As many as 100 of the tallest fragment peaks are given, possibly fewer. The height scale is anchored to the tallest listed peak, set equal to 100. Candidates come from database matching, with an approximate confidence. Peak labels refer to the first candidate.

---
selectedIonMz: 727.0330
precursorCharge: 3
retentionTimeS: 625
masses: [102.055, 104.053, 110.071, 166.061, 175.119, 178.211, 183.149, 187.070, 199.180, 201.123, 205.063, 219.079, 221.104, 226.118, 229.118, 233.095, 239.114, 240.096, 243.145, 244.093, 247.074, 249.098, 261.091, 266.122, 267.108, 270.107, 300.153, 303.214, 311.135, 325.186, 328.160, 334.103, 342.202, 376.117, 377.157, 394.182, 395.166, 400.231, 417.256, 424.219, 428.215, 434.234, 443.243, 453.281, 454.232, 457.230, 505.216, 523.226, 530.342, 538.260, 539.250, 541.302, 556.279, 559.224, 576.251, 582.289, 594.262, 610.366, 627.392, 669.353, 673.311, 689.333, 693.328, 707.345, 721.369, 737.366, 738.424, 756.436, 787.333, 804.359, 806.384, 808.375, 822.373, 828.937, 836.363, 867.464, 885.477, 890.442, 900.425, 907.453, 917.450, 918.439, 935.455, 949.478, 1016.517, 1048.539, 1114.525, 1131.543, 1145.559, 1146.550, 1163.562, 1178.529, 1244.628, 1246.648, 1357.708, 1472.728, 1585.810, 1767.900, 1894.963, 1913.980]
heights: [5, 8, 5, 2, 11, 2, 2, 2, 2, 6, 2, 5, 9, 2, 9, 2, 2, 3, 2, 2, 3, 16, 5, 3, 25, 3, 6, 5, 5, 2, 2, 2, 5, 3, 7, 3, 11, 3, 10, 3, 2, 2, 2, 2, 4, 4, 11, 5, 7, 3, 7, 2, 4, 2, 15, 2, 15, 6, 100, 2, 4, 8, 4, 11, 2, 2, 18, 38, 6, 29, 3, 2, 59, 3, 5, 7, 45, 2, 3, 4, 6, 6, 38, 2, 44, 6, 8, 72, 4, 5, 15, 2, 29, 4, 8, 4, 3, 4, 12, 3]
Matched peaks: y1 at 175.119; y2 at 303.214; y3 at 417.256; y4 at 530.342; y5 at 627.392; y6 at 756.436; y7 at 885.477; y7++ at 443.243; y8 at 1016.517; y9 at 1131.543; y10 at 1244.628; y11 at 1357.708; y12 at 1472.728; y13 at 1585.810; y14++ at 828.937; b2 at 267.108; b3 at 395.166; b4 at 523.226; b5 at 594.262; b6 at 707.345; b7 at 822.373; b8 at 935.455; b9 at 1048.539; b10 at 1163.562; b10++ at 582.289; y3-NH3 at 400.231; y5-NH3 at 610.366; y6-H2O at 738.424; y7-H2O at 867.464; y7-H2O++ at 434.234; y9-NH3 at 1114.525; y15-NH3 at 1767.900; y16-H2O at 1894.963; b2-H2O at 249.098; b3-H2O at 377.157; b4-H2O at 505.216; b5-H2O at 576.251; b6-H2O at 689.333; b7-H2O at 804.359; b8-H2O at 917.450; b10-H2O at 1145.559; b10-NH3 at 1146.550; a1 at 102.055; a2 at 239.114; int. LD-CO at 201.123; int. DM-CO at 219.079; int. LD at 229.118; int. ME-CO at 233.095; int. NK at 243.145; int. DM at 247.074; int. ME at 261.091; int. HQ at 266.122; int. ALD at 300.153; int. PIN at 325.186; int. QQA at 328.160; int. LDI at 342.202; int. DME at 376.117; int. HQQ at 394.182; int. QALD at 428.215; int. PINK at 453.281; int. EPIN at 454.232; int. DILD at 457.230; immonium M at 104.053; immonium H at 110.071
Ranking:
  EHQQALDILDMEEPINKR (99%)
Monoisotopic mass: 2178.0739 Da
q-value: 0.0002
Order not shown by the fragments: E1-H2

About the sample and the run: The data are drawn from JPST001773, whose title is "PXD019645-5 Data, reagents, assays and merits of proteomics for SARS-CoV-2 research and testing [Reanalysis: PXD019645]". Digest: trypsin. The data come from Orbitrap Fusion Lumos.